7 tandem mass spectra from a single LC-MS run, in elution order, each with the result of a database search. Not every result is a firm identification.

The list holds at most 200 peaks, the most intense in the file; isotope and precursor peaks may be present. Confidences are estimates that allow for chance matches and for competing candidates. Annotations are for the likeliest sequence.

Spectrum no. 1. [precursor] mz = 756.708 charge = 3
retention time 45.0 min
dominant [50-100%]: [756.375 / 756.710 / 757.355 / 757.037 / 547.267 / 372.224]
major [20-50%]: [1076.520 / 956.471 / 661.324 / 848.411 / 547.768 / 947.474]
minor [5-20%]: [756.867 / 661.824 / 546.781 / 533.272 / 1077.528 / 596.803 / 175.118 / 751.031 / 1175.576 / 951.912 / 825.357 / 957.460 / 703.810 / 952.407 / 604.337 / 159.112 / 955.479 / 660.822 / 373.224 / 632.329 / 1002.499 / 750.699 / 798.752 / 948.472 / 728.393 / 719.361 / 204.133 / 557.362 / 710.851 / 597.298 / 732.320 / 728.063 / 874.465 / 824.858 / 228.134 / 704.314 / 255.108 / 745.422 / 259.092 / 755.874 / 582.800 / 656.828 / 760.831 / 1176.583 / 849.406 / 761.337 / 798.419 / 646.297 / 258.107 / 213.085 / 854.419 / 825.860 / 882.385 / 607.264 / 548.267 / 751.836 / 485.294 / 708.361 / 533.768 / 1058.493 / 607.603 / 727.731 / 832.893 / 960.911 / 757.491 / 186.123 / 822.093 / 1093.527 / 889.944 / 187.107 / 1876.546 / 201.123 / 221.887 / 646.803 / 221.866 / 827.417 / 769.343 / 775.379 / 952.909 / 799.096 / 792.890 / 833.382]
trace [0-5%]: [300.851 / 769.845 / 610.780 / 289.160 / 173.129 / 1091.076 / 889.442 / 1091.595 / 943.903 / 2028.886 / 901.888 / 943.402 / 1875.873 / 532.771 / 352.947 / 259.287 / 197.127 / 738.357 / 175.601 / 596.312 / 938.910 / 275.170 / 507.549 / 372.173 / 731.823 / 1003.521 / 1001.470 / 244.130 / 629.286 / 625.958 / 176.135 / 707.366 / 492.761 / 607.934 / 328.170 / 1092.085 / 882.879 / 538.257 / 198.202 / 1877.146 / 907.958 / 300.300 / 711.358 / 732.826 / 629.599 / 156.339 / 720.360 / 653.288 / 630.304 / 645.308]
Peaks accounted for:
mz,ion
175.118,y1
289.160,y2
604.337,y5
719.361,y6
848.411,y7
947.474,y8
1076.520,y9
1175.576,y10
656.828,y11²⁺
827.417,b7
956.471,b8
1093.527,b9
547.267,b9²⁺
596.803,b10²⁺
661.324,b11²⁺
710.851,b12²⁺
775.379,b13²⁺
832.893,b14²⁺
1058.493,y9-H2O
538.257,b9-H2O²⁺
750.699,prec-H2O³⁺
756.710,prec³⁺
547.768,b9²⁺ M+1
548.267,b9²⁺ M+2
661.824,b11²⁺ M+1
711.358,b12²⁺ M+1
720.360,y6 M+1
751.031,prec-H2O³⁺ M+1
849.406,y7 M+1
948.472,y8 M+1
1077.528,y9 M+1
1176.583,y10 M+1
Proposed sequence: LQ(deam)RDLEAEHVEVEDTTLNR
Confidence: 0.90
Intensity explained: 35%
Backbone bonds with an ion: 10 of 18
Order not fixed by the main ion series: L1-A7, T15-L17

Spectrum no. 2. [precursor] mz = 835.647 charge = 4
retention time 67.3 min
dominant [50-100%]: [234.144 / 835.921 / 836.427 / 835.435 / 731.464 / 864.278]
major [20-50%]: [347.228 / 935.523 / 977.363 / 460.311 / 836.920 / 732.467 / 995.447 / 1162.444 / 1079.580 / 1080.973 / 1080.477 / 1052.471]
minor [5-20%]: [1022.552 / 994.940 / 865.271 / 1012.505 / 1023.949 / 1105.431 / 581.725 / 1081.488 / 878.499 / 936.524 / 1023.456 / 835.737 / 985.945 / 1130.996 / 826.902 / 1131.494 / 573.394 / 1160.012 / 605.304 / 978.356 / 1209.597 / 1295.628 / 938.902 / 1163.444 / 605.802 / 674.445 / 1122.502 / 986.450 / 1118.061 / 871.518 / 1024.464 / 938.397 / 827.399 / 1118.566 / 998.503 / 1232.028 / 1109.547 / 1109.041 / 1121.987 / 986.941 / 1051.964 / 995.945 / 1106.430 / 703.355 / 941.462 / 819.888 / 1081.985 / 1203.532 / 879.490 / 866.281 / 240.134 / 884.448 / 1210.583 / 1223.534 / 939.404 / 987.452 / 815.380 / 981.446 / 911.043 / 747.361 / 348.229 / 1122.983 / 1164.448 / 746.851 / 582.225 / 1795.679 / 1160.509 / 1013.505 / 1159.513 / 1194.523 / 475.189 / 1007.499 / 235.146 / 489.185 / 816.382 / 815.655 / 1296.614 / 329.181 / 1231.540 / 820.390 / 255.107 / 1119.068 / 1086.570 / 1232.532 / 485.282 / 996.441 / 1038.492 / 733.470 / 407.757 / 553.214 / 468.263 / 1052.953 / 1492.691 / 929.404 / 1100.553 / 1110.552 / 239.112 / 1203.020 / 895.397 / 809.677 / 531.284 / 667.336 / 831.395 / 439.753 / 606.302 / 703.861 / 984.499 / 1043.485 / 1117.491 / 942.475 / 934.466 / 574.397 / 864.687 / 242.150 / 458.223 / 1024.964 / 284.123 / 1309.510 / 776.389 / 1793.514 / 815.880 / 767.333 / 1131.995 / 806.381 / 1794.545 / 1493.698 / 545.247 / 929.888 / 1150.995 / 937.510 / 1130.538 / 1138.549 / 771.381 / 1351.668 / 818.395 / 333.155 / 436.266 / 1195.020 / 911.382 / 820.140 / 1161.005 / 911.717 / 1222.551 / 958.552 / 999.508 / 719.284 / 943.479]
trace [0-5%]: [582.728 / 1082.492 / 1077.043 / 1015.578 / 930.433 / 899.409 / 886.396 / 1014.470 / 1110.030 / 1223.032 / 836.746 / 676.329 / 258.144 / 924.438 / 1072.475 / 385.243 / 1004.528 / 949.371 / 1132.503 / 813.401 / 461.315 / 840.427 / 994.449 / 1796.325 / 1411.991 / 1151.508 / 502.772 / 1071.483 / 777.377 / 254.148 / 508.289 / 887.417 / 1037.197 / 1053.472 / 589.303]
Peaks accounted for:
mz,ion
234.144,y2
347.228,y3
460.311,y4
573.394,y5
674.445,y6
731.464,y7
878.499,y8
439.753,y8²⁺
935.523,y9
468.263,y9²⁺
1022.552,y10
1079.580,y11
1351.668,y15
776.389,y17²⁺
1118.061,y23²⁺
240.134,b2
864.278,b8
977.363,b9
489.185,b9²⁺
1105.431,b10
553.214,b10²⁺
1162.444,b11
581.725,b11²⁺
1309.510,b12
719.284,b13²⁺
938.397,b17²⁺
994.940,b18²⁺
1023.456,b19²⁺
1051.964,b20²⁺
1080.477,b21²⁺
1130.996,b22²⁺
1159.513,b23²⁺
1203.020,b24²⁺
1231.540,b25²⁺
407.757,y8-CH4SO²⁺
871.518,y9-CH4SO
436.266,y9-CH4SO²⁺
958.552,y10-CH4SO
1004.528,y10-H2O
502.772,y10-H2O²⁺
1015.578,y11-CH4SO
531.284,y11-H2O²⁺
667.336,y15-H2O²⁺
1007.499,y21-NH3²⁺
929.404,b17-H2O²⁺
929.888,b17-NH3²⁺
985.945,b18-H2O²⁺
1071.483,b21-H2O²⁺
1121.987,b22-H2O²⁺
1150.995,b23-NH3²⁺
1194.523,b24-NH3²⁺
1222.551,b25-H2O²⁺
1223.032,b25-NH3²⁺
949.371,a9
831.395,prec-NH3⁴⁺
239.112,int(TH)
242.150,int(LQ)
258.144,int(SLG)
333.155,int(QGF)
385.243,int(GTLL)
235.146,y2 M+1
348.229,y3 M+1
461.315,y4 M+1
574.397,y5 M+1
582.225,b11²⁺ M+1
582.728,b11²⁺ M+2
732.467,y7 M+1
733.470,y7 M+2
936.524,y9 M+1
938.902,b17²⁺ M+1
939.404,b17²⁺ M+2
986.450,b18-H2O²⁺ M+1
995.447,b18²⁺ M+1
995.945,b18²⁺ M+2
996.441,b18²⁺ M+3
1023.949,b19²⁺ M+1
1052.471,b20²⁺ M+1
1080.973,b21²⁺ M+1
1106.430,b10 M+1
1118.566,y23²⁺ M+1
1119.068,y23²⁺ M+2
1131.494,b22²⁺ M+1
1131.995,b22²⁺ M+2
1132.503,b22²⁺ M+3
1160.012,b23²⁺ M+1
1160.509,b23²⁺ M+2
1161.005,b23²⁺ M+3
1163.444,b11 M+1
1164.448,b11 M+2
1195.020,b24-NH3²⁺ M+1
1203.532,b24²⁺ M+1
1223.534,b25-NH3²⁺ M+1
Proposed sequence: KE(-h2o)SESCDCLQGFQLTHSLGGGTGSGM(ox)GTLLISK
Confidence: 0.25
Lower-ranked matches: KESESCD(-h2o)CLQGFQLTHSLGGGTGSGM(ox)GTLLISK - 0.15; KESE(-h2o)SCDCLQGFQLTHSLGGGTGSGM(ox)GTLLISK - 0.15; KESES(-h2o)CDCLQGFQLTHSLGGGTGSGM(ox)GTLLISK - 0.15
These differ only in where the modification sits.

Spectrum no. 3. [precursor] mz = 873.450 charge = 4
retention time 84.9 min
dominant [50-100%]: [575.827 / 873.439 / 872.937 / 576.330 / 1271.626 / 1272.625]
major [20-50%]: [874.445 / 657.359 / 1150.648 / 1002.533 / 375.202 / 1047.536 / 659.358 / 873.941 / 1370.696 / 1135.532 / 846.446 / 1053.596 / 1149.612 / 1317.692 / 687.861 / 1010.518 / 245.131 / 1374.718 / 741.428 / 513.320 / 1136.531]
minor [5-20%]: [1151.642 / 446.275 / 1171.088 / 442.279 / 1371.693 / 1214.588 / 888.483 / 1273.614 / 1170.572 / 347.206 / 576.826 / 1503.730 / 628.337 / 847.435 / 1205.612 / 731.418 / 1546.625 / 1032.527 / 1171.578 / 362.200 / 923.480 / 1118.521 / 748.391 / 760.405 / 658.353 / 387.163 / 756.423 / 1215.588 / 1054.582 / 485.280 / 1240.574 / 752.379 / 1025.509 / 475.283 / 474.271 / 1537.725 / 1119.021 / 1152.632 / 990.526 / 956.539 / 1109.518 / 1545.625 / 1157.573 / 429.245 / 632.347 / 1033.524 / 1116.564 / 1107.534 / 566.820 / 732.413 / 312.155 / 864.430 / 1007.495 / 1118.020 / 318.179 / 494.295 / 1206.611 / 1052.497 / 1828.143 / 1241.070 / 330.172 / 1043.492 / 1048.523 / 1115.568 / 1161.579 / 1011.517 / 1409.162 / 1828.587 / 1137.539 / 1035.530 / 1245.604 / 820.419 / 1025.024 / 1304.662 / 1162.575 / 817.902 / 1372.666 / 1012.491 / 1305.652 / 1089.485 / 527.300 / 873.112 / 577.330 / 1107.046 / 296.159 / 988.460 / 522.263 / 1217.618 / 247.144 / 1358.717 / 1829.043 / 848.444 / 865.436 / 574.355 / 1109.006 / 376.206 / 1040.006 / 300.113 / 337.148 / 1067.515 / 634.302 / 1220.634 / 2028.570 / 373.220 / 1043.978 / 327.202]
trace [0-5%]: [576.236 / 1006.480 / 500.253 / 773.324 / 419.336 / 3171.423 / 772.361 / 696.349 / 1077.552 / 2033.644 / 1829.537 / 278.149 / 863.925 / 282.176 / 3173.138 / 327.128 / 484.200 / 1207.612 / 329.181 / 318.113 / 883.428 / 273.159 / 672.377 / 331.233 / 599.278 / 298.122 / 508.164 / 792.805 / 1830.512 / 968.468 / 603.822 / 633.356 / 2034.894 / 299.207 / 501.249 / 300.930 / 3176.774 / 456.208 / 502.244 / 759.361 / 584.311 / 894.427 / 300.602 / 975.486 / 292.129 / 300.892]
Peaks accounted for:
mz,ion
331.233,y3
657.359,y7
329.181,y7²⁺
756.423,y8
956.539,y10
1053.596,y11
527.300,y11²⁺
1150.648,y12
575.827,y12²⁺
820.419,y24³⁺
485.280,b4
632.347,b5
731.418,b6
846.446,b7
1032.527,b8
1135.532,b9
1537.725,b13
1025.509,b18²⁺
1107.046,b19²⁺
1171.088,b20²⁺
1115.568,b31³⁺
566.820,y12-H2O²⁺
1118.521,b9-NH3
1214.588,b10-H2O
1107.534,a9
278.149,int(PPT-H2O)
296.159,int(PPT)
327.128,int(PGGD)
375.202,int(QFV)
494.295,int(PPTVV)
376.206,int(QFV) M+1
576.330,y12²⁺ M+1
576.826,y12²⁺ M+2
577.330,y12²⁺ M+3
633.356,b5 M+1
1033.524,b8 M+1
1136.531,b9 M+1
1137.539,b9 M+2
1151.642,y12 M+1
1215.588,b10-H2O M+1
Proposed sequence: RSIQFVDWCPTGFKVGIN(deam)YQPPTVVPGGDLAK
Confidence: 0.70
Lower-ranked matches: RSIQFVDWCPTGFKVGINYQ(deam)PPTVVPGGDLAK - 0.10
These differ only in where the modification sits.

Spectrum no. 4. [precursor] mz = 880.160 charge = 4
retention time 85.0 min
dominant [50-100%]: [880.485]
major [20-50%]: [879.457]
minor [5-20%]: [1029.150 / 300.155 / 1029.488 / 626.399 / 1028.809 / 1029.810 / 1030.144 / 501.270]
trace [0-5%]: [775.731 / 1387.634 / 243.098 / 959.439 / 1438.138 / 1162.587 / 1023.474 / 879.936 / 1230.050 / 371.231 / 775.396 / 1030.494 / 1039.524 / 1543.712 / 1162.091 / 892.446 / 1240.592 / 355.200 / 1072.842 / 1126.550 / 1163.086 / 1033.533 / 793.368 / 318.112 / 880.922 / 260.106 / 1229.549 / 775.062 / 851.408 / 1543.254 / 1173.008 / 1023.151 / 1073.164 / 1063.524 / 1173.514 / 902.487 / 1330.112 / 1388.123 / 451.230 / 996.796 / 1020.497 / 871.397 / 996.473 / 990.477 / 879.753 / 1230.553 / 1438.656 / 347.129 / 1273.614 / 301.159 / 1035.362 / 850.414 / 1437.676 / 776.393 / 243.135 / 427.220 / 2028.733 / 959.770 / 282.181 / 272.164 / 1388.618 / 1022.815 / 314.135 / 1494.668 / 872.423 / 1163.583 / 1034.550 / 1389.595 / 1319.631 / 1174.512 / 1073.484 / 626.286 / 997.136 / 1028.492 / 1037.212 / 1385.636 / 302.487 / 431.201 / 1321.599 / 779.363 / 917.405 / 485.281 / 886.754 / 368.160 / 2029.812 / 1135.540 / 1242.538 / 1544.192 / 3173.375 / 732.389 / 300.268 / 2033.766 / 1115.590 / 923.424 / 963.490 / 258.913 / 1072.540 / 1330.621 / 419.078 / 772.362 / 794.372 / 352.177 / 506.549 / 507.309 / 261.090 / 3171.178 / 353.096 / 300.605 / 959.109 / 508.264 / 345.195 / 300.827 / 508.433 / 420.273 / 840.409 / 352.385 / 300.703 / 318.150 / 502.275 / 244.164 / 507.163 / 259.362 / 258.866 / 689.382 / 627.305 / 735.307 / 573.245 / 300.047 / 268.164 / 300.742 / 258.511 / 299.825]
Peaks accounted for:
mz,ion
732.389,y7
902.487,y9
1033.533,y10
1387.634,y13
959.439,y27³⁺
300.155,b3
431.201,b4
1273.614,b12
1242.538,b23²⁺
1543.712,b29²⁺
508.264,y10-H2O²⁺
1321.599,y25-H2O²⁺
1039.524,b10-H2O
272.164,a3
318.112,int(GEM)
427.220,int(PLTD)
959.770,y27³⁺ M+1
Proposed sequence: IGEMPLTDSILCDGLTDAFHNCHMGITAENVAK with an M+1 precursor
Confidence: 0.90
Intensity explained: 11%
Backbone bonds with an ion: 9 of 32
Order not fixed by the main ion series: I1-E3, P5-L6, T7-C12, D13-H20, N21-H23, G25-I26, T27-E29, N30-K33

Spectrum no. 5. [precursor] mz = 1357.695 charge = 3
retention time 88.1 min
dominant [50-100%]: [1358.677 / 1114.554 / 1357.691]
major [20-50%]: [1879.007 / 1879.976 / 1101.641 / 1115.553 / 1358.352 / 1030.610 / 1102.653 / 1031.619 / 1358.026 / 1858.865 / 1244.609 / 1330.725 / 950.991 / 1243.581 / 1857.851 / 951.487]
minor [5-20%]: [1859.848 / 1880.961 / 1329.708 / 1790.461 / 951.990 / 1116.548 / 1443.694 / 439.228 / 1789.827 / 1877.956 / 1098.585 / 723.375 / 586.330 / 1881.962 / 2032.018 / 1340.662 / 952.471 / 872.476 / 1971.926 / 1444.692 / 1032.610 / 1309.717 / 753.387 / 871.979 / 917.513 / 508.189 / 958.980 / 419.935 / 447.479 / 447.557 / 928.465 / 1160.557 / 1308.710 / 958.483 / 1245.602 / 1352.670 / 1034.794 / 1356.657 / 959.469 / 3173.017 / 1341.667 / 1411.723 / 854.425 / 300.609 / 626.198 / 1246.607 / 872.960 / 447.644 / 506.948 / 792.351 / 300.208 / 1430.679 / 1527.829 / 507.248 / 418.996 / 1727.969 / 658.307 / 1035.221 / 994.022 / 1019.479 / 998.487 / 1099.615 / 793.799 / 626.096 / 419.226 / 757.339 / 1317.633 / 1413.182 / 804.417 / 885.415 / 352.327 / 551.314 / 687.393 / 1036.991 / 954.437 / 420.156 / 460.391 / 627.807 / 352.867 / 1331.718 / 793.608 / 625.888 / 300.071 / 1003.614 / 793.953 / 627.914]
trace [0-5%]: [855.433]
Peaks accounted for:
mz,ion
439.228,y3
753.387,y6
854.425,y7
1114.554,y9
1243.581,y10
1443.694,y12
1857.851,y16
804.417,b7
917.513,b8
1030.610,b9
1101.641,b10
551.314,b10²⁺
1329.708,b12
1527.829,b14
855.433,y7 M+1
1031.619,b9 M+1
1102.653,b10 M+1
1115.553,y9 M+1
1116.548,y9 M+2
1444.692,y12 M+1
1858.865,y16 M+1
Proposed sequence: YGIRNSLLIAPMPTASTAQILGNNESIEPYTSNIYTR with an M+2 precursor
Confidence: 0.60
Lower-ranked matches: YGIRNSLLIAPMPTASTAQILGN(deam)NESIEPYTSNIYTR with an M+1 precursor - 0.15; YGIRNSLLIAPMPTASTAQILGNN(deam)ESIEPYTSNIYTR with an M+1 precursor - 0.10; YGIRNSLLIAPMPTASTAQ(deam)ILGNNESIEPYTSNIYTR with an M+1 precursor - 0.05
The 1 Da shift has two readings: isotope or deamidation.

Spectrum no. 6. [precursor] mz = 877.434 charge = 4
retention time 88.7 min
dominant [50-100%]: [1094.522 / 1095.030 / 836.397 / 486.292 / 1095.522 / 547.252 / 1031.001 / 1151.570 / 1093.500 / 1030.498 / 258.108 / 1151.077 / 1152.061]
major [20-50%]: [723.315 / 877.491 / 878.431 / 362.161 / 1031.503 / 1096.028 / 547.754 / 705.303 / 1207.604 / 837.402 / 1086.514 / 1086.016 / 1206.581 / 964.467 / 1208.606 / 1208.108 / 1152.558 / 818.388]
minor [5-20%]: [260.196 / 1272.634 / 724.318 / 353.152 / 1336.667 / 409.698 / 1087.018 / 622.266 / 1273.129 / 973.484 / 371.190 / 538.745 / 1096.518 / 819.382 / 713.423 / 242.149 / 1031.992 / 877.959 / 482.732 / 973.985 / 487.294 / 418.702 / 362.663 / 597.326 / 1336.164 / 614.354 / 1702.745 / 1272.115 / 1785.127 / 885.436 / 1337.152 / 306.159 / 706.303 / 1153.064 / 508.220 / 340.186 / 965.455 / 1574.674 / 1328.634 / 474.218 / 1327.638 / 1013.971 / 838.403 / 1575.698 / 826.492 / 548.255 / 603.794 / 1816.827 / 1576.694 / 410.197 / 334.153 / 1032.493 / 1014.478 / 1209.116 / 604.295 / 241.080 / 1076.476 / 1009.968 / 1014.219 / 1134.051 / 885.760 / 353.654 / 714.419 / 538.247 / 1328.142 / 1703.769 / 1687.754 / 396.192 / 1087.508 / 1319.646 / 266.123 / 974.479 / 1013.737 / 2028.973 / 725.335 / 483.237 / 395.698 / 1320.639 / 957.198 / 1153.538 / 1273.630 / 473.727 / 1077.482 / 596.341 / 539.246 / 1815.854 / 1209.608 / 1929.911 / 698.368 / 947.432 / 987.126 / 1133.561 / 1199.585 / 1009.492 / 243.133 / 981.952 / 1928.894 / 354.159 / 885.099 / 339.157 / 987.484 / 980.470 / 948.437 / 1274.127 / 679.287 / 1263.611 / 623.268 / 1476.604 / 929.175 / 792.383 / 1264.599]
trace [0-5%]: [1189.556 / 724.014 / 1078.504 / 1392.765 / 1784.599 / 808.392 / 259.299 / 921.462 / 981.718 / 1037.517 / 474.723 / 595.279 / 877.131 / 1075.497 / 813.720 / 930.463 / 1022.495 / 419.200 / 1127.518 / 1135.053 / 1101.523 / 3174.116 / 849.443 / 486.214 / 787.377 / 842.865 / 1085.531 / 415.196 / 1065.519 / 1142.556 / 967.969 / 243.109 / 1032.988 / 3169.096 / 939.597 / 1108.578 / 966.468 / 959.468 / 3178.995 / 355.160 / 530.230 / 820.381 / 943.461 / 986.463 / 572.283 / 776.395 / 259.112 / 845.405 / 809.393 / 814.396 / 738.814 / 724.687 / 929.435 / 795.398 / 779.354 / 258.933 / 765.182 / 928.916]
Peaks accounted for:
mz,ion
260.196,y2
486.292,y4
614.354,y5
713.423,y6
826.492,y7
939.597,y8
973.484,y17²⁺
1030.498,y18²⁺
1094.522,y19²⁺
1151.077,y20²⁺
1207.604,y21²⁺
1272.115,y22²⁺
1336.164,y23²⁺
266.123,b2
508.220,b4
622.266,b5
723.315,b6
362.161,b6²⁺
836.397,b7
418.702,b7²⁺
964.467,b8
482.732,b8²⁺
1093.500,b9
547.252,b9²⁺
1206.581,b10
603.794,b10²⁺
1319.646,b11
596.341,y5-H2O
597.326,y5-NH3
1928.894,y17-NH3
1085.531,y19-H2O²⁺
1086.016,y19-NH3²⁺
1142.556,y20-NH3²⁺
1263.611,y22-NH3²⁺
1327.638,y23-NH3²⁺
705.303,b6-H2O
353.152,b6-H2O²⁺
818.388,b7-H2O
409.698,b7-H2O²⁺
947.432,b8-NH3
473.727,b8-H2O²⁺
474.218,b8-NH3²⁺
1075.497,b9-H2O
1076.476,b9-NH3
538.247,b9-H2O²⁺
538.745,b9-NH3²⁺
1189.556,b10-NH3
595.279,b10-NH3²⁺
242.149,int(IQ)
243.109,int(QN)
243.133,int(EL)
258.108,int(QE)
340.186,int(PEL)
355.160,int(QPE)
371.190,int(IQE)
259.112,int(QE) M+1
353.654,b6-H2O²⁺ M+1
354.159,b6-H2O²⁺ M+2
362.663,b6²⁺ M+1
410.197,b7-H2O²⁺ M+1
419.200,b7²⁺ M+1
474.723,b8-NH3²⁺ M+1
483.237,b8²⁺ M+1
487.294,y4 M+1
539.246,b9-NH3²⁺ M+1
547.754,b9²⁺ M+1
548.255,b9²⁺ M+2
604.295,b10²⁺ M+1
623.268,b5 M+1
706.303,b6-H2O M+1
724.318,b6 M+1
837.402,b7 M+1
838.403,b7 M+2
948.437,b8-NH3 M+1
973.985,y17²⁺ M+1
974.479,y17²⁺ M+2
1031.001,y18²⁺ M+1
1031.503,y18²⁺ M+2
1077.482,b9-NH3 M+1
1086.514,y19-NH3²⁺ M+1
1087.018,y19-NH3²⁺ M+2
1095.030,y19²⁺ M+1
1095.522,y19²⁺ M+2
1096.028,y19²⁺ M+3
1151.570,y20²⁺ M+1
1208.108,y21²⁺ M+1
1208.606,y21²⁺ M+2
1209.116,y21²⁺ M+3
1320.639,b11 M+1
1328.142,y23-NH3²⁺ M+1
1328.634,y23-NH3²⁺ M+2
1336.667,y23²⁺ M+1
1929.911,y17-NH3 M+1
Proposed sequence: HQNQNTIQELLQNCSD(-h2o)CLM(ox)RAELIVQPELK
Confidence: 0.30
Lower-ranked matches: HQNQNTIQELLQNCSDCLM(ox)RAE(-h2o)LIVQPELK - 0.30; HQNQNTIQELLQNCS(-h2o)DCLM(ox)RAELIVQPELK - 0.25
These differ only in where the modification sits.

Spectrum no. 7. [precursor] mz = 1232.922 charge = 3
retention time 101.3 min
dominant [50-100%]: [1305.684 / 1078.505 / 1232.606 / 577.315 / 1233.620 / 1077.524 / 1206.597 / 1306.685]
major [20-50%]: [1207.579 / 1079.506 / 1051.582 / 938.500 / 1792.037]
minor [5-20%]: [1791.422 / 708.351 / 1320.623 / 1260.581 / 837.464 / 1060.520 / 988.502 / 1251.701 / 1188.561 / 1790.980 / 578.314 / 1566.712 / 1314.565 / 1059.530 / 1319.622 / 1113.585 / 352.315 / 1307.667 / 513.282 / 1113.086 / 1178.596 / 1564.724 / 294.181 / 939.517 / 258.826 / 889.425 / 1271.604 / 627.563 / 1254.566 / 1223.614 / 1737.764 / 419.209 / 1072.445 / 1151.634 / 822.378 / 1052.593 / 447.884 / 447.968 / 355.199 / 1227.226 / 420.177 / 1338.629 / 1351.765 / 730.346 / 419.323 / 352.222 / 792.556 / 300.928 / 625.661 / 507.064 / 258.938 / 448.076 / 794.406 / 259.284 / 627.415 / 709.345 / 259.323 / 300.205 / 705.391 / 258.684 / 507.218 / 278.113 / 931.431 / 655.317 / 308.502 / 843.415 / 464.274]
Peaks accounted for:
mz,ion
294.181,y2
577.315,y4
708.351,y5
822.378,y6
1077.524,y9
1319.622,y11
1564.724,y13
889.425,b8
988.502,b9
1059.530,b10
1206.597,b11
1305.684,b12
1188.561,y10-H2O
1227.226,prec-NH3³⁺
578.314,y4 M+1
1306.685,b12 M+1
1320.623,y11 M+1
Proposed sequence: KIGYNPDTVAFVPISGWN(deam)GDNMLEPSANMPWFK
Confidence: 0.55
Lower-ranked matches: KIGYNPDTVAFVPISGWNGDNMLEPSAN(deam)MPWFK - 0.15; KIGYNPDTVAFVPISGWNGDN(deam)MLEPSANMPWFK - 0.05; KIGYNPDTVAFVPISGWNGDNMLEPSANMPWFK with an M+1 precursor - 0.05

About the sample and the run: This one is from Homo sapiens. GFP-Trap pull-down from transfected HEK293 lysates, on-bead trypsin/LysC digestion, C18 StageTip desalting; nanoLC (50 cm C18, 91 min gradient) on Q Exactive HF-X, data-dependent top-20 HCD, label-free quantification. Conditions of this sample: strain: HEK293; material: cell lysate; extract: GFP-Trap affinity pull-down. Digestion protease: trypsin. Instrument: Q Exactive HF-X, HCD.